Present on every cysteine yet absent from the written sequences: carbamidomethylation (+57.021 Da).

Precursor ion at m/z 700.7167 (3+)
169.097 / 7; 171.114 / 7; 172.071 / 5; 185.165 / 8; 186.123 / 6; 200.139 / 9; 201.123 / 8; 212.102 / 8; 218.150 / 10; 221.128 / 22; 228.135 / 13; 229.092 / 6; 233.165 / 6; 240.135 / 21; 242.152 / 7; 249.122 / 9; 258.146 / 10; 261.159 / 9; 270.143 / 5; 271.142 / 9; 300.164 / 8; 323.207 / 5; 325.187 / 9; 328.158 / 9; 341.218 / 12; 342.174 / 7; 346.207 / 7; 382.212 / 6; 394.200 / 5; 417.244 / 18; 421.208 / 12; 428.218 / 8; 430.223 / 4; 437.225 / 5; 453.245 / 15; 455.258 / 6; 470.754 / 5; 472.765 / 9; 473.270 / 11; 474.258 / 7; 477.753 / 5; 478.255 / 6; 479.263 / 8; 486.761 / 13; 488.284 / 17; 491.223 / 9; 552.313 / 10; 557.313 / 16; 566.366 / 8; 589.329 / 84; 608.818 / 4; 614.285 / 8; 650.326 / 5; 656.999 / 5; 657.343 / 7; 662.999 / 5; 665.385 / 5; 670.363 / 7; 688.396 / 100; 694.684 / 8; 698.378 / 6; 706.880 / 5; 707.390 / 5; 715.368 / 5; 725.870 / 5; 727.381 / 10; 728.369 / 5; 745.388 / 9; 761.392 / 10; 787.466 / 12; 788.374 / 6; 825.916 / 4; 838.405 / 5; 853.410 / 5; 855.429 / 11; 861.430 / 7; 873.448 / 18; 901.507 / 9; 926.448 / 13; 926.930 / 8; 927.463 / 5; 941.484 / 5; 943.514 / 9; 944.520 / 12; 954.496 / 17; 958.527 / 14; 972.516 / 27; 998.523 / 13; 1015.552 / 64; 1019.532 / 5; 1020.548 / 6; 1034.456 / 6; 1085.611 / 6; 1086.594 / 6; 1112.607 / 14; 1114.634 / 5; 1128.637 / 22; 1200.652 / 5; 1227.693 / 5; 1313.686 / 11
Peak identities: [(171.114, "internal IG"), (172.071, "internal GN"), (200.139, "y2-H2O"), (201.123, "y2-NH3"), (212.102, "internal PN"), (218.150, "y2"), (228.135, "internal NL"), (229.092, "internal GGN"), (240.135, "b2-H2O"), (242.152, "internal LQ"), (258.146, "b2"), (271.142, "internal GNV"), (325.187, "internal PNL"), (341.218, "internal LQV"), (346.207, "y3"), (417.244, "y4"), (421.208, "b3"), (428.218, "b7-H2O²⁺"), (437.225, "b7²⁺"), (453.245, "internal PNLQ"), (455.258, "internal NLQV"), (477.753, "b8-H2O²⁺"), (478.255, "b8-NH3²⁺"), (486.761, "b8²⁺"), (488.284, "y5"), (552.313, "internal PNLQV"), (589.329, "y6"), (614.285, "b5-H2O"), (657.343, "b12²⁺"), (688.396, "y7"), (698.378, "b13-NH3²⁺"), (706.880, "b13²⁺"), (727.381, "b6-H2O"), (728.369, "b6-NH3"), (745.388, "b6"), (787.466, "y8"), (855.429, "b7-H2O"), (873.448, "b7"), (901.507, "y9"), (944.520, "a8"), (954.496, "b8-H2O"), (958.527, "y10"), (972.516, "b8"), (998.523, "y11-NH3"), (1015.552, "y11"), (1085.611, "b9"), (1128.637, "y12"), (1227.693, "y13"), (1313.686, "b12")]
Suggested sequence: EKYPNLQVIGGNVVTAAQAK
Probability: 99%
Precursor mass error: -4.4 ppm | Share of listed intensity explained: 67% | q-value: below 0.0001 | Precursor neutral mass: 2099.128 Da

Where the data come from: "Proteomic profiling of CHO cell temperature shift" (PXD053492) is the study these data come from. Source species: Cricetulus griseus. Experimental condition: strain: CHO-K1 (monoclonal antibody producing); material: cells; medium: SFM-II; treatment: temperature shift to 31 °C. Protease used: trypsin. Precursors were fragmented using HCD; instrument: Orbitrap Eclipse.